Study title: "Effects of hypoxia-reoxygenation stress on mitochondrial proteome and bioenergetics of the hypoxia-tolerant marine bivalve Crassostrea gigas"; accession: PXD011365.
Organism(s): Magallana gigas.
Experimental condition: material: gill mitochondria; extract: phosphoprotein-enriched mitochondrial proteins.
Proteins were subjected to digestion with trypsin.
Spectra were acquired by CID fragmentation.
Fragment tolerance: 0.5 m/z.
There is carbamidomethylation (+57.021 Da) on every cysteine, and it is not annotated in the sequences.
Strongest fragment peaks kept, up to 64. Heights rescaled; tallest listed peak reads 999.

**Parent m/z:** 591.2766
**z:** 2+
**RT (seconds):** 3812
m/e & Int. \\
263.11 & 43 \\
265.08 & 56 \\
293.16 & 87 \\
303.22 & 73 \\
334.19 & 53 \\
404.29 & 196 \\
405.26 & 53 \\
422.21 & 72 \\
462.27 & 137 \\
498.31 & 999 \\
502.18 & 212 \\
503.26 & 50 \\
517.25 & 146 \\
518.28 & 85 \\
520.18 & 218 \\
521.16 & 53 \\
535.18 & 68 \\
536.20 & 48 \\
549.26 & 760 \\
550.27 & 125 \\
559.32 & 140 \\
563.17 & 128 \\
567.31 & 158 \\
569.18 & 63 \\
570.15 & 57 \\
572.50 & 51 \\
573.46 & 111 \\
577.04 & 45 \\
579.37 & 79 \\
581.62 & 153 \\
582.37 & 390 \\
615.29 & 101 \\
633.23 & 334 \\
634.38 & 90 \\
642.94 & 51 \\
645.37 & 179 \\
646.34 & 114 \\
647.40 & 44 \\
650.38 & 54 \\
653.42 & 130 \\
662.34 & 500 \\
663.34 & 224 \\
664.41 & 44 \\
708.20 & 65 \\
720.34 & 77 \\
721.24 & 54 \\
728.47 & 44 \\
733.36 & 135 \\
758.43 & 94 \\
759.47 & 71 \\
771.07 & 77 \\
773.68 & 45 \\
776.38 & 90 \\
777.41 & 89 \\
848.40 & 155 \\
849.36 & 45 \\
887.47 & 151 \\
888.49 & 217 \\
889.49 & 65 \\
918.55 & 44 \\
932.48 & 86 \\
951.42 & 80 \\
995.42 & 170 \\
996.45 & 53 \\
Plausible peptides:
* SVM[Oxidation]DAISDATR 0.99
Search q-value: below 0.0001; Measured neutral mass: 1180.539 Da; Order taken from the database: S1-V2, D8-R11
Peak annotations: b_3 = 334.19, y_4 = 462.27, y_9++ = 498.31, b_5-H2O = 502.18, b_5-H2O isotope = 503.26, b_5 = 520.18, b_5 isotope = 521.16, y_5 = 549.26, y_5 isotope = 550.27, p-H2O++ = 582.37, b_6-H2O = 615.29, b_6 = 633.23, b_6 isotope = 634.38, y_6 = 662.34, y_6 isotope = 663.34, b_7 = 720.34, y_7 = 733.36, y_8 = 848.40, y_8 isotope = 849.36, y_9 = 995.42, y_9 isotope = 996.45